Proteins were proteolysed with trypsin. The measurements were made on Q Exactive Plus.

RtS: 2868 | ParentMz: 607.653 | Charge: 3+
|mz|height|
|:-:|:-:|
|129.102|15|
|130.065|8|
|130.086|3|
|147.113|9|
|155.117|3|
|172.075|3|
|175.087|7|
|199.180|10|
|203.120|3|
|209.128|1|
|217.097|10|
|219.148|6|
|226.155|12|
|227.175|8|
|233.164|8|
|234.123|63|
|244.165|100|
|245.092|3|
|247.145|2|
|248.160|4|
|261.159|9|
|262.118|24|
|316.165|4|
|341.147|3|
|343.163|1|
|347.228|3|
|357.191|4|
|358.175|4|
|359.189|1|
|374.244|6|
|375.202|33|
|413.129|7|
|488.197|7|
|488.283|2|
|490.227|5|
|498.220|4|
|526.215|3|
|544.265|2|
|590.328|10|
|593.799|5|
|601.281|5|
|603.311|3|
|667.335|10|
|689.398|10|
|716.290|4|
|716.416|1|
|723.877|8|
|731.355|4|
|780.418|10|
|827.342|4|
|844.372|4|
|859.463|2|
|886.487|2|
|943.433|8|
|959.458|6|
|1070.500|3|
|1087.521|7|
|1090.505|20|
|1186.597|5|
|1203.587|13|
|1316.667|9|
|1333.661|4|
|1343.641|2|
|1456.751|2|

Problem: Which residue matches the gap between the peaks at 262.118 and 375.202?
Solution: That is a gap of 113.084, so it matches leucine or isoleucine (L/I) (residue mass 113.084).

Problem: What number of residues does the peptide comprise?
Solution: Peptide length = 15 residues.

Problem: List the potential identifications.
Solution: NFLIFVQDIKEDDPK - 0.99

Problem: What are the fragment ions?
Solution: y1-H2O at 129.102 | y1-NH3 at 130.086 | y1 at 147.113 | int. LI-CO at 199.180 | int. FV-CO at 219.148 | y2-H2O at 226.155 | int. LI at 227.175 | int. FL-CO at 233.164 | a2 at 234.123 | y2 at 244.165 | b2-NH3 at 245.092 | int. FV at 247.145 | int. FL at 261.159 | b2 at 262.118 | int. VQD at 343.163 | b3-H2O at 357.191 | b3-NH3 at 358.175 | y3 at 359.189 | int. FLI at 374.244 | b3 at 375.202 | int. KEDD at 488.197 | b4 at 488.283 | int. FVQD at 490.227 | y9(2+) at 544.265 | y10(2+) at 593.799 | y11(2+) at 667.335 | b6-H2O at 716.416 | y12(2+) at 723.877 | y6 at 731.355 | y13(2+) at 780.418 | y8 at 959.458 | y9-NH3 at 1070.500 | y9 at 1087.521 | y10 at 1186.597 | y11 at 1333.661

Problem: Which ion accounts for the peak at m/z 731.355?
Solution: m/z 731.355 is due to y6, that is, the last 6 residues (KEDDPK), charge 1+.

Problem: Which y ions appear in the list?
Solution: y1, y2, y3, y6, y8, y9, y10, y11, y12 and y13.

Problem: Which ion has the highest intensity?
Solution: The peak at m/z 244.165 belongs to y2, i.e. the last 2 residues (PK), charge 1+.